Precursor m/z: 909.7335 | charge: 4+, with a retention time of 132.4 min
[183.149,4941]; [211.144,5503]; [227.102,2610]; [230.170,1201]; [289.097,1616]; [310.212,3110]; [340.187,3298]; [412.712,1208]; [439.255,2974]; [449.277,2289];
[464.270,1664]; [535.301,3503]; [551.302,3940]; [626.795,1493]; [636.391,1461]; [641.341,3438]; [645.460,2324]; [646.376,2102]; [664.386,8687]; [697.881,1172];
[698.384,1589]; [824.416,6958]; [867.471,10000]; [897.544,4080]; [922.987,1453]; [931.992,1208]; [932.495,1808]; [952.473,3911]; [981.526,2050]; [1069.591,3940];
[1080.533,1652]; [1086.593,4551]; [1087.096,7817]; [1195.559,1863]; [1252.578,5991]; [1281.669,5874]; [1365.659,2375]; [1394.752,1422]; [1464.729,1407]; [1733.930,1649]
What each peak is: [(645.460, "y3"), (897.544, "y5"), (449.277, "y5++"), (1069.591, "y7"), (535.301, "y7++"), (1281.669, "y9"), (641.341, "y9++"), (1394.752, "y10"), (697.881, "y10++"), (1733.930, "y13"), (867.471, "y13++"), (931.992, "y14++"), (981.526, "y15++"), (1086.593, "y17++"), (464.270, "b2"), (551.302, "b3"), (664.386, "b4"), (824.416, "b5"), (952.473, "b6"), (1080.533, "b7"), (1195.559, "b8"), (1252.578, "b9"), (1365.659, "b10"), (1464.729, "b11"), (922.987, "y14-H2O++"), (646.376, "b4-H2O"), (636.391, "a4"), (183.149, "PI-CO internal"), (211.144, "PI internal"), (227.102, "EP internal"), (289.097, "C[+57.0215]Q internal"), (310.212, "IVP internal"), (340.187, "PEI internal"), (439.255, "PIVE internal"), (230.170, "whole tag"), (698.384, "y10++ isotope"), (932.495, "y14++ isotope"), (1087.096, "y17++ isotope")]
Top hit: [+229.1629]-YASIC[+57.0215]QQN[+0.9840]GIVPIVEPEILPDGDHDLK[+229.1629]R
Match probability: 0.98
Competing matches: none
Modifications: a TMT 6/10/11-plex tag on the N-terminus, carbamidomethylation on C5, deamidation on N8 and a TMT 6/10/11-plex tag on K27
Molecular formula: C155[13C]8H261N39[15N]2O50S
Theoretical neutral mass: 3634.9071 Da
Explained intensity: 98%
Bonds covered: 18 of 27
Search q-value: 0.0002
Measured neutral mass: 3634.905 Da

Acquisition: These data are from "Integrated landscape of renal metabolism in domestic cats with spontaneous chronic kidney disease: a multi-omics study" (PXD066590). The biological material was derived from Felis catus. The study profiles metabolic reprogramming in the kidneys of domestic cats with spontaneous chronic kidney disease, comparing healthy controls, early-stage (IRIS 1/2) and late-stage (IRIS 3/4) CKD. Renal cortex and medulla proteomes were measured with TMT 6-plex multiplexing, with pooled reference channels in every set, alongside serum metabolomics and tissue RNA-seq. enzyme=trypsin. The data come from Orbitrap Fusion Lumos.